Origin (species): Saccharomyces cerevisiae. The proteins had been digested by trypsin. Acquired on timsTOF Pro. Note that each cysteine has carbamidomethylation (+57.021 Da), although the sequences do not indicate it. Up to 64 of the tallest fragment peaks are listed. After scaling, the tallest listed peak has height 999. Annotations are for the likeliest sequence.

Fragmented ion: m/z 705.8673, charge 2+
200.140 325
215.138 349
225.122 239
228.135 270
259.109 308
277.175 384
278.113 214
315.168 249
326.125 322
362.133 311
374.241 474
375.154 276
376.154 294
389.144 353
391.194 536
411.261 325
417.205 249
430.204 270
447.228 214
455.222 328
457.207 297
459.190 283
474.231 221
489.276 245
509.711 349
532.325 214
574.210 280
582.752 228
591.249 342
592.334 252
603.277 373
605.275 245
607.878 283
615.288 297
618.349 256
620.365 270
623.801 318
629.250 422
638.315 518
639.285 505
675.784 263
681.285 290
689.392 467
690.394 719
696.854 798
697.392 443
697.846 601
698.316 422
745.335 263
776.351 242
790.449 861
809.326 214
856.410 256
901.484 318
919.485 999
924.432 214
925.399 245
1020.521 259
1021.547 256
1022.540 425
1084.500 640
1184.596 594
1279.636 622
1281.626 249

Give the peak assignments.
  200.140 a2+
  228.135 b2+
  374.241 y3+
  391.194 b3+
  474.231 b4-H2O+
  603.277 b5-H2O+
  618.349 y5+
  689.392 y6+
  696.854 prec-H2O++
  776.351 b7-NH3+
  790.449 y7+
  901.484 y8-H2O+
  919.485 y8+
  1020.521 y9+
  1279.636 y11-H2O+

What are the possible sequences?
- INYTETALMNLK: confident

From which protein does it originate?
Mediator of RNA polymerase II transcription subunit 18 (SRB5, P32585), residues 268 to 279.